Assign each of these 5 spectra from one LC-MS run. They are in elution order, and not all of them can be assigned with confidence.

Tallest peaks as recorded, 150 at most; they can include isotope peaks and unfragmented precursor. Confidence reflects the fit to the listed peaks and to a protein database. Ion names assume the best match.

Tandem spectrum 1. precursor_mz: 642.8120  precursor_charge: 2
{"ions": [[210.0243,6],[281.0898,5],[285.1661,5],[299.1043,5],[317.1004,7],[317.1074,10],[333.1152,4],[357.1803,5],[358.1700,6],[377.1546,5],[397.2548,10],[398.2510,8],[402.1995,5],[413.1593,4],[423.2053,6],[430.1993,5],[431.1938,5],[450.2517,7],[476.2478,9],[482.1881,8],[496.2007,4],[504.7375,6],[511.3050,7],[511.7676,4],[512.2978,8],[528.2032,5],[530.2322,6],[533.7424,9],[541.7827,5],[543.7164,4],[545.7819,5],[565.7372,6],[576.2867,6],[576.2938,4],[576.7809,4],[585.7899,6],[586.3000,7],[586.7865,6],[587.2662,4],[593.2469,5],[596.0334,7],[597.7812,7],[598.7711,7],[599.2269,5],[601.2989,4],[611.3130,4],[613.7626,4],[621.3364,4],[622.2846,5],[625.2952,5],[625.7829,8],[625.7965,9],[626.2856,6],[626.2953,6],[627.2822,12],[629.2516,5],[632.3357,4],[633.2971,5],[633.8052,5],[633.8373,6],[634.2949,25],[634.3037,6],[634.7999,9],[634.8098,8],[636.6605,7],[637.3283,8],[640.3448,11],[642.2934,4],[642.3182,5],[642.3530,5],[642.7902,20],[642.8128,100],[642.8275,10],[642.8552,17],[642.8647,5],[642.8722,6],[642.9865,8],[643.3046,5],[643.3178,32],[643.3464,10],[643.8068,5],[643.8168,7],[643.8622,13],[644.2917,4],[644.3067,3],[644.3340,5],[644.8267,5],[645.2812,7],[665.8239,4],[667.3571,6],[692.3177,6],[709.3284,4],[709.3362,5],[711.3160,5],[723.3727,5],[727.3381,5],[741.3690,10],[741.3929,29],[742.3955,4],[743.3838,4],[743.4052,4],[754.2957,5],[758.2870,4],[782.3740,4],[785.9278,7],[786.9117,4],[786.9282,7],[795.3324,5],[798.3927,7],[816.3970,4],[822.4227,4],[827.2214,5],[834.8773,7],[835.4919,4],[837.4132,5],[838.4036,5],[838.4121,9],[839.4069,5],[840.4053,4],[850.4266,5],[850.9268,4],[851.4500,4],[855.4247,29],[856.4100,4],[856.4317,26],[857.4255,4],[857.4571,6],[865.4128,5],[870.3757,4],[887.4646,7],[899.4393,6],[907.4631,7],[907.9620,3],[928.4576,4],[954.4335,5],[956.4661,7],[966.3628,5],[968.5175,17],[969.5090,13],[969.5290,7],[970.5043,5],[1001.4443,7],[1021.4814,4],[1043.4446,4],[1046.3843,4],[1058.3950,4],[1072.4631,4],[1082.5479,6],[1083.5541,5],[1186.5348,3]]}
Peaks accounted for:
mz,ion
299.1043,b(3)-18
317.1074,b(3)
397.2548,y(3)
402.1995,a(4)
413.1593,b(4)-17
430.1993,b(4)
476.2478,y(8)-17^2
511.3050,y(4)
541.7827,y(9)^2
576.2938,y(10)-18^2
576.7809,y(10)-17^2
627.2822,b(6)-18
634.3037,precursor-17^2
634.7999,precursor-17^2 13C
634.8098,precursor-17^2 13C
640.3448,y(5)
642.8128,precursor^2
645.2812,b(6)
723.3727,y(6)-18
741.3929,y(6)
742.3955,y(6) 13C
743.4052,y(6) 13C2
837.4132,y(7)-18
838.4036,y(7)-17
839.4069,y(7)-17 13C
840.4053,y(7)-17 13C2
855.4247,y(7)
856.4317,y(7) 13C
968.5175,y(8)
969.5290,y(8) 13C
1001.4443,b(9)
1082.5479,y(9)
1083.5541,y(9) 13C
Candidate peptides:
- N[Deamidated]SNLNTENIHK	moderate
- NSN[Deamidated]LNTENIHK	very weak
The site of the modification is ambiguous.

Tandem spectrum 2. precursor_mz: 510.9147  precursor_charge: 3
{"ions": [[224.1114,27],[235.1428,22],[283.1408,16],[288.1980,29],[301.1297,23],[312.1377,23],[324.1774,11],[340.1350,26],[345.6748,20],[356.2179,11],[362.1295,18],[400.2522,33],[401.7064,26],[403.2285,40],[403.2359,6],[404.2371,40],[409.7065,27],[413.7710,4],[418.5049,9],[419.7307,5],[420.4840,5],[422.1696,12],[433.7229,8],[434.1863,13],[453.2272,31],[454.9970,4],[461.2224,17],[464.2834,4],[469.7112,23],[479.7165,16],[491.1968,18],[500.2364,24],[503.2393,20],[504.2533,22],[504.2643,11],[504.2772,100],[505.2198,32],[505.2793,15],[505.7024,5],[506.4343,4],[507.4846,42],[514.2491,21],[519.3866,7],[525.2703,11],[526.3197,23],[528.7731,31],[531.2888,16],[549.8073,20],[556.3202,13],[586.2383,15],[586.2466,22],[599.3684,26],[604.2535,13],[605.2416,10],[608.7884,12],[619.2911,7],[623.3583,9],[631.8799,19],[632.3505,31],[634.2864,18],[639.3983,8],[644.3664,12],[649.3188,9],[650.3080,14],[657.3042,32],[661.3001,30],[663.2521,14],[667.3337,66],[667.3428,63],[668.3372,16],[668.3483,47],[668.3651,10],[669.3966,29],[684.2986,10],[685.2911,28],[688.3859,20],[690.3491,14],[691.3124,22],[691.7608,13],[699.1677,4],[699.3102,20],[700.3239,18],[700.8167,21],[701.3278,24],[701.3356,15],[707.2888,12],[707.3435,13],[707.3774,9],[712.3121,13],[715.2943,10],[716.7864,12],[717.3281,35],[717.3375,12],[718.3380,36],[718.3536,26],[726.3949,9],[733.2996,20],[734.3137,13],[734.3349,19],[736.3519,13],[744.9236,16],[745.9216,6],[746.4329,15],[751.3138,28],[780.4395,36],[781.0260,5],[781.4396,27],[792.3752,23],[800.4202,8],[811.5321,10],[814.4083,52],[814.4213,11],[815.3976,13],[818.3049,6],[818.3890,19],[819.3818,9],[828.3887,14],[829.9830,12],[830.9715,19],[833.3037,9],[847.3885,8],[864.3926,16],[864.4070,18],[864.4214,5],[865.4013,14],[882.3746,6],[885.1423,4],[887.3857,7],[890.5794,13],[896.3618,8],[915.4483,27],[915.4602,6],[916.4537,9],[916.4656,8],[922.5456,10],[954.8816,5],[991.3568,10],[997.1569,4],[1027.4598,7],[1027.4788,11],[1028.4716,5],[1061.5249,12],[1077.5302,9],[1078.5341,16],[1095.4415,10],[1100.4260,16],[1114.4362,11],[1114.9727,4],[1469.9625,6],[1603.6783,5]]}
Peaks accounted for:
mz,ion
288.1980,y(2)
403.2285,y(3)
453.2272,b(3)
504.2772,y(4)
505.2793,y(4) 13C
604.2535,internal W[Oxidation]HYT
650.3080,y(5)-17
667.3428,y(5)
668.3483,y(5) 13C
700.3239,y(10)-18^2
700.8167,y(10)-17^2
717.3375,b(5)
814.4083,y(6)
864.4070,b(6)
915.4483,y(7)
916.4537,y(7) 13C
1027.4788,b(7)
1078.5341,y(8)
Candidate peptides:
- IW[Oxidation]HYTFYTDLR	weak
- IWH[Oxidation]YTFYTDLR	very weak
The site of the modification is ambiguous.

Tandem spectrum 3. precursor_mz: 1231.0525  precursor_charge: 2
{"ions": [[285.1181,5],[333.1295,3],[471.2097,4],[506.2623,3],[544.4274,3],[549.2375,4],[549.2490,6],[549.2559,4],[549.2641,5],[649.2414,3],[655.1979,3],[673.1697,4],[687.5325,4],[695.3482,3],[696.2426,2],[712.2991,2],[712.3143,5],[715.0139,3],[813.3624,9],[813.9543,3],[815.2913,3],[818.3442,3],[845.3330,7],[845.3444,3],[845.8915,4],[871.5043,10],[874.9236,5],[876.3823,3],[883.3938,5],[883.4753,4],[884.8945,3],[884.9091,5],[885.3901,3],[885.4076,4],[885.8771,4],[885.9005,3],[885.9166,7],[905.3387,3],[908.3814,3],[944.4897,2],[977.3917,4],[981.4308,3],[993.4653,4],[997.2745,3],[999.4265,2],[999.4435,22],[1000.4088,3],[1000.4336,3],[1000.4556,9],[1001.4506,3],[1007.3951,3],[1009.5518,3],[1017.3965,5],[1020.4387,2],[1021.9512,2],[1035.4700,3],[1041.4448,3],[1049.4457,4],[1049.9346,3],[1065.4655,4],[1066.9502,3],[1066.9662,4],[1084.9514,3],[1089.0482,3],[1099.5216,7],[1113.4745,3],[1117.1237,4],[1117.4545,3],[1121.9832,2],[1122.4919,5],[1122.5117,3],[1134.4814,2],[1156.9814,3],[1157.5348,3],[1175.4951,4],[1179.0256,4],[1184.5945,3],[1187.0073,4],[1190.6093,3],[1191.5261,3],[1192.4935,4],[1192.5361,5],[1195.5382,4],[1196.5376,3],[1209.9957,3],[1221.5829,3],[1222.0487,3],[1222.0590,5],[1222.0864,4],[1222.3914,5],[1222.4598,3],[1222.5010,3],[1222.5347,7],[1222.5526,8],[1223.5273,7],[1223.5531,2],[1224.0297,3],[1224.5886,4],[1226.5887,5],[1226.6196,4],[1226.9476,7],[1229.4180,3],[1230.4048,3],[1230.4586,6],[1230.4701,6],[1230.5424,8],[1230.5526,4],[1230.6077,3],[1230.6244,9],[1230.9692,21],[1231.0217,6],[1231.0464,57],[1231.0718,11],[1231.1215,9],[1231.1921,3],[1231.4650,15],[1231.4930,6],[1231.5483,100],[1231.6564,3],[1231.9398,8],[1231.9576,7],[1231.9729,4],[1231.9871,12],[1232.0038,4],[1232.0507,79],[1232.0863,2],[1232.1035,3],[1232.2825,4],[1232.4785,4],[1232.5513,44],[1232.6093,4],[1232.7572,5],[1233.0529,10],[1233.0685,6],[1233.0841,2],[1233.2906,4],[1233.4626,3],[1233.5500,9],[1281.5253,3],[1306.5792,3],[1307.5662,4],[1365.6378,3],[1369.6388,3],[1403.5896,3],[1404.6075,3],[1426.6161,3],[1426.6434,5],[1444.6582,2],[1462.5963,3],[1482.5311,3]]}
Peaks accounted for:
mz,ion
549.2490,y(5)
712.3143,y(6)
813.3624,y(7)
981.4308,y(8)-18
999.4435,y(8)
1000.4556,y(8) 13C
1001.4506,y(8) 13C2
1035.4700,b(9)
1049.4457,y(19)-17^2
1113.4745,y(20)-17^2
1121.9832,y(20)^2
1122.4919,y(20)^2 13C
1187.0073,y(21)-17^2
1191.5261,b(11)
1195.5382,y(21)^2
1222.0487,precursor-18^2
1222.5347,precursor-17^2
1231.0464,precursor^2
1306.5792,b(12)
1369.6388,y(12)
1426.6434,y(13)
1444.6582,b(14)-18
Candidate peptides:
- AFKQYAN[Ammonia-loss]DNGVDGVWTYDDATK	very weak
- AFKQYANDN[Ammonia-loss]GVDGVWTYDDATK	very weak
- AFKQ[Ammonia-loss]YANDNGVDGVWTYDDATK	very weak
The site of the modification is ambiguous.

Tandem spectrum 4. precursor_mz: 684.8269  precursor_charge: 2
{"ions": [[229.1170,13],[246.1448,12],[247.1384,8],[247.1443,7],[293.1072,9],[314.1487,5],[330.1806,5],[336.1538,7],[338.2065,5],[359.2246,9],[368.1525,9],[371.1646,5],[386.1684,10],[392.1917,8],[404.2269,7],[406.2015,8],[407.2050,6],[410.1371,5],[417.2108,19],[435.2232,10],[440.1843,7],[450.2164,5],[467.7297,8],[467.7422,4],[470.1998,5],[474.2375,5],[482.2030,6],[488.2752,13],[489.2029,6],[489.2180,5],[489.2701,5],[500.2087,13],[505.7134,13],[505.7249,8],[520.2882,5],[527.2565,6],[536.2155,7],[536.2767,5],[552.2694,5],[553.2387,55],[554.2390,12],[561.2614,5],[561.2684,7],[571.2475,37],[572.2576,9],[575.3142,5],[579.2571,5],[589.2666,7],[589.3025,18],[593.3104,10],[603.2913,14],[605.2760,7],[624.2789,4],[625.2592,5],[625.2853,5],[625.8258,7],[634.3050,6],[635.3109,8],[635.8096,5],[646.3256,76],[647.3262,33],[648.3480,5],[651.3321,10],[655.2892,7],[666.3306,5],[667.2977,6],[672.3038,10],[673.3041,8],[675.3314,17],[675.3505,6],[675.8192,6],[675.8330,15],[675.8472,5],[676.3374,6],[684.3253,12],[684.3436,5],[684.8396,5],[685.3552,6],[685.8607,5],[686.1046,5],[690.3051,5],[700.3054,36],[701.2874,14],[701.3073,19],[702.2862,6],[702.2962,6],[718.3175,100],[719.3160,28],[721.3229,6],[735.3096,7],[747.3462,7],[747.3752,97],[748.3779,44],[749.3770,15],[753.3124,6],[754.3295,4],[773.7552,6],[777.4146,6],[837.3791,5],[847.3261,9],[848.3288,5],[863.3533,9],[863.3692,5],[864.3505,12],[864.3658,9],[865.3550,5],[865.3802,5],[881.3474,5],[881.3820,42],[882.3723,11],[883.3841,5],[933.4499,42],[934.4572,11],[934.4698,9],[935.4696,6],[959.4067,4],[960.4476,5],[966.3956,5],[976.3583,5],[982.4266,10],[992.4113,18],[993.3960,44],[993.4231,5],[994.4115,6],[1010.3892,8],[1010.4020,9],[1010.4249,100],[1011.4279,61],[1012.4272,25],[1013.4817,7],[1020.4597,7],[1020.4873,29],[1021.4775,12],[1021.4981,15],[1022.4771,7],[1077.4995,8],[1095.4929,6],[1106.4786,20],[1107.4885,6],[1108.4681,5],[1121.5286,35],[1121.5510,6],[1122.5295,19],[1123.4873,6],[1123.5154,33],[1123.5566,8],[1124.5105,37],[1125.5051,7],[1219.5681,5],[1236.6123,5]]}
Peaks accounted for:
mz,ion
229.1170,y(2)-17
246.1448,y(2)
314.1487,internal QNA
359.2246,y(3)
368.1525,b(3)-18
386.1684,b(3)
406.2015,internal YEI
440.1843,internal FYE
482.2030,b(4)-18
488.2752,y(4)
500.2087,b(4)
553.2387,b(5)-18
554.2390,b(5)-18 13C
571.2475,b(5)
634.3050,y(5)-17
651.3321,y(5)
675.8192,precursor-18^2
700.3054,b(6)-18
701.2874,b(6)-17
701.3073,b(6)-18 13C
702.2862,b(6)-17 13C
702.2962,b(6)-17 13C
718.3175,b(6)
719.3160,b(6) 13C
863.3692,b(7)-18
864.3505,b(7)-17
865.3550,b(7)-17 13C
881.3820,b(7)
982.4266,a(8)
992.4113,b(8)-18
993.3960,b(8)-17
993.4231,b(8)-18 13C
1010.4249,b(8)
1011.4279,b(8) 13C
1012.4272,b(8) 13C2
1106.4786,b(9)-17
1107.4885,b(9)-17 13C
1123.5154,b(9)
1124.5105,b(9) 13C
1125.5051,b(9) 13C2
1219.5681,b(10)-17
1236.6123,b(10)
Candidate peptides:
- EQQNAFYEILN	strong
Mods: none | Peptide ends: one end was not made by the enzyme | Residues whose order the peaks leave open: E1-Q3

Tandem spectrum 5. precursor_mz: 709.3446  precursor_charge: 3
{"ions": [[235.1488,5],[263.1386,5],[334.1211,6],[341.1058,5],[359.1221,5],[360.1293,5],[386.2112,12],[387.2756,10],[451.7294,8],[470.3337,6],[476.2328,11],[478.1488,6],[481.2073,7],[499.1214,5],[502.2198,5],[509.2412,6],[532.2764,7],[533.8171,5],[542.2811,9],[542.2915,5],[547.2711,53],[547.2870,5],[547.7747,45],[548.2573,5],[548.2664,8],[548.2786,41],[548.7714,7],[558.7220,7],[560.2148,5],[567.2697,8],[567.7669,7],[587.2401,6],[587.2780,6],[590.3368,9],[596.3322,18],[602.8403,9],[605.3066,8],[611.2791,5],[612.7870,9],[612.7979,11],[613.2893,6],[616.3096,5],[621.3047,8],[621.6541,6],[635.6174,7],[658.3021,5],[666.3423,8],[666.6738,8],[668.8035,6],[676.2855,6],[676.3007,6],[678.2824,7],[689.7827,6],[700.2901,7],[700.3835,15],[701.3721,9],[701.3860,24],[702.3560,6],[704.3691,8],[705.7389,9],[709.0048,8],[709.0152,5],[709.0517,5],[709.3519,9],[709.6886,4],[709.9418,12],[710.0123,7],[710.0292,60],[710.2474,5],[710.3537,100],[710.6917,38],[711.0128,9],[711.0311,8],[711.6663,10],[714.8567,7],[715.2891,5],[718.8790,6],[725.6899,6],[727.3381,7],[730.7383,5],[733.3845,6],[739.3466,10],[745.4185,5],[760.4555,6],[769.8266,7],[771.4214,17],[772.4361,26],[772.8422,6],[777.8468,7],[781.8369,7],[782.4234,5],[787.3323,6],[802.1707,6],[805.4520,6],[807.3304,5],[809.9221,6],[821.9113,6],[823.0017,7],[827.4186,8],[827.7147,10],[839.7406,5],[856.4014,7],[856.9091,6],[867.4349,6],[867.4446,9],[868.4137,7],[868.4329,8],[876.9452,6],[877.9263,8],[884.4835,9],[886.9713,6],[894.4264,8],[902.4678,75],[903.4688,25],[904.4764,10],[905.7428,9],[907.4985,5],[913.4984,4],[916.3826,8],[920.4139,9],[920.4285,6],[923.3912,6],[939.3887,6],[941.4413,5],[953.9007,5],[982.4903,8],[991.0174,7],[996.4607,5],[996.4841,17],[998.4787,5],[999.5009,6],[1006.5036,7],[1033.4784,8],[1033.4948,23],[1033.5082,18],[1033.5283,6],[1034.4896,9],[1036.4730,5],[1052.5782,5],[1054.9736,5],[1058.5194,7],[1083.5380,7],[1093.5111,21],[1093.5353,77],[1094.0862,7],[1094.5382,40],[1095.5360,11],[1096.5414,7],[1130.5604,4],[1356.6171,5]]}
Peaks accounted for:
mz,ion
334.1211,internal AMM
386.2112,b(7)^2
387.2756,y(3)
451.7294,b(8)^2
547.2711,y(9)^2
547.7747,y(9)^2 13C
548.2786,y(9)^2 13C2
612.7870,y(10)^2
613.2893,y(10)^2 13C
621.3047,b(11)-18^2
700.3835,b(6)
704.3691,y(6)
771.4214,b(7)
867.4349,y(7)
902.4678,b(8)
903.4688,b(8) 13C
904.4764,b(8) 13C2
996.4841,y(8)
1033.5082,b(9)
1093.5353,y(9)
1094.5382,y(9) 13C
1095.5360,y(9) 13C2
1096.5414,y(9) 13C3
1130.5604,b(10)
Candidate peptides:
- TKDELIAMMPEYDAMIVR	strong
Mods: none | Peptide ends: one end was not made by the enzyme | Residues whose order the peaks leave open: T1-I6, D13-M15, I16-R18

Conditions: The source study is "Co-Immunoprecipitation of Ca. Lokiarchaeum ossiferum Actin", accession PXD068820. The sample is from Candidatus Lokiarchaeum ossiferum. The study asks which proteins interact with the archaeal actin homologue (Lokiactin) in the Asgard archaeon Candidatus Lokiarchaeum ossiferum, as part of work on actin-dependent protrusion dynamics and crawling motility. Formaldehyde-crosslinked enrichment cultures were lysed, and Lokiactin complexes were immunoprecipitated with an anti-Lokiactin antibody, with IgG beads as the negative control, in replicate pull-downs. Mild formaldehyde crosslinking, detergent lysis, anti-Lokiactin or IgG magnetic-bead IP; on-bead LysC/trypsin digestion, C18 StageTips; nanoLC (Aurora C18, 60 min gradient) on timsTOF HT in DDA-PASEF mode; FragPipe label-free quantification. Sample conditions: material: formaldehyde-crosslinked cell lysate; treatment: anti-Lokiactin antibody pull-down; extract: immunoprecipitation, on-bead digest. Protease used: trypsin. MS instrument: timsTOF HT.